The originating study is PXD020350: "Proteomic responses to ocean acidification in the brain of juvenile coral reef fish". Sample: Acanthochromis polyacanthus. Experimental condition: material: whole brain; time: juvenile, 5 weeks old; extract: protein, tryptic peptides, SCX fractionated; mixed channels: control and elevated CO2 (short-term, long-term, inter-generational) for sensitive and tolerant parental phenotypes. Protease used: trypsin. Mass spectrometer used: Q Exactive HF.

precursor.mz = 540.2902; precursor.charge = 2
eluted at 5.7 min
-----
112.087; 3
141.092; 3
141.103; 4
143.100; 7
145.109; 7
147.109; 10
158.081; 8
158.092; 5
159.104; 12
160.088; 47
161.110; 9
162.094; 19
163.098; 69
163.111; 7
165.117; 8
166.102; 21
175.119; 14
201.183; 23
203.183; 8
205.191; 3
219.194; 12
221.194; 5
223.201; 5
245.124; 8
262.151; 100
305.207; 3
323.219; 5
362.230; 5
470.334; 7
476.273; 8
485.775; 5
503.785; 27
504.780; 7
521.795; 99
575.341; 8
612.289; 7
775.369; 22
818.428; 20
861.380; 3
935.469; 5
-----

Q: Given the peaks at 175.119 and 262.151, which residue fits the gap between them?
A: The match is serine (S): gap 87.032, residue mass 87.032.

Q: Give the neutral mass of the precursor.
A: By the relation M = (m/z − 1.00728) × 2, M is 1078.566 Da.

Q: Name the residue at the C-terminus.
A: Arginine (R)

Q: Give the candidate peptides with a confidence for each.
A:
1. [+304.2054]-GNVAGDSR: very high

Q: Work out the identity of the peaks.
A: y2 (262.151); b6 (818.428); y1 (175.119); b2 (476.273); y2-NH3 (245.124); b3 (575.341); y1-NH3 (158.092); b1 (362.230); immonium R-NH3 (112.087)

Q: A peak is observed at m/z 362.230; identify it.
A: m/z 362.230 corresponds to b1, i.e. the first residue (G), charge 1+.

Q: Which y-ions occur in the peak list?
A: y1 and y2.